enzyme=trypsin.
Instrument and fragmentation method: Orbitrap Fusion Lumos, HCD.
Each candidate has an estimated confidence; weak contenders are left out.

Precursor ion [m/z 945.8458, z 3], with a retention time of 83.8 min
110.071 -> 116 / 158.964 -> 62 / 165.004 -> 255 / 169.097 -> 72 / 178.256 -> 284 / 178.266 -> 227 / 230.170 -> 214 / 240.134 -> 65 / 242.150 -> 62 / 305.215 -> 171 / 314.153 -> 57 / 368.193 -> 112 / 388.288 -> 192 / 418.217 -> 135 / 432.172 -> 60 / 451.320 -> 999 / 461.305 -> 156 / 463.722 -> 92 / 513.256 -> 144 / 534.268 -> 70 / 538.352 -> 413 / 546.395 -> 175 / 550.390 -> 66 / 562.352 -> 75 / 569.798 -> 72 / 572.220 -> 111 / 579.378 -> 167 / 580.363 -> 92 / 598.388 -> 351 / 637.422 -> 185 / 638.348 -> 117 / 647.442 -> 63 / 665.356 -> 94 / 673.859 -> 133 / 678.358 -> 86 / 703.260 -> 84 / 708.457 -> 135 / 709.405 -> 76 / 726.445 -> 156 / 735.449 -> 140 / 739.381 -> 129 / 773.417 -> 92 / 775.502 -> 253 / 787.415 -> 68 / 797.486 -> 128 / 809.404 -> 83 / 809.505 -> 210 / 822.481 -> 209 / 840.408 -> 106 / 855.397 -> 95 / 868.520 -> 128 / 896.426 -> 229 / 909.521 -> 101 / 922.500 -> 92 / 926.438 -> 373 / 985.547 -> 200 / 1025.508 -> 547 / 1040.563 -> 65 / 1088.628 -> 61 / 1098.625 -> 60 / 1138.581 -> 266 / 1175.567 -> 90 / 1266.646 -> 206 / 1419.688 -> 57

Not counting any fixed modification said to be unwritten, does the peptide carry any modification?
Reportable modification: yes; a TMTpro tag on K2 and a TMTpro tag on K18.

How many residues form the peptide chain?
The peptide has 18 residues.

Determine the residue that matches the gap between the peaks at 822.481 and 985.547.
The distance between the peaks is 163.066, which fits the residue mass of tyrosine (Y), 163.063.

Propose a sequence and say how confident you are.
LK[TMTpro]TQPTDEEMLFIYSHFK[TMTpro] (0.99)

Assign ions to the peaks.
110.071: immonium H; 305.215: cleaved tag; 451.320: y1; 546.395: b2; 572.220: int. PTDEE; 598.388: y2; 647.442: b3; 673.859: b9++; 703.260: int. PTDEEM; 735.449: y3; 739.381: b10++; 775.502: b4; 787.415: b11-NH3++; 822.481: y4; 985.547: y5; 1088.628: b7; 1098.625: y6

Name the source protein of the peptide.
Acyl-CoA-binding protein (Dbi, P31786), residues 16 to 33.

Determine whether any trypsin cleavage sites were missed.
missed=1; after K2.

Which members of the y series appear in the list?
y1, y2, y3, y4, y5 and y6.

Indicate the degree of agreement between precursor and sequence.
A theoretical m/z of 945.8464 puts the error at -0.6 ppm.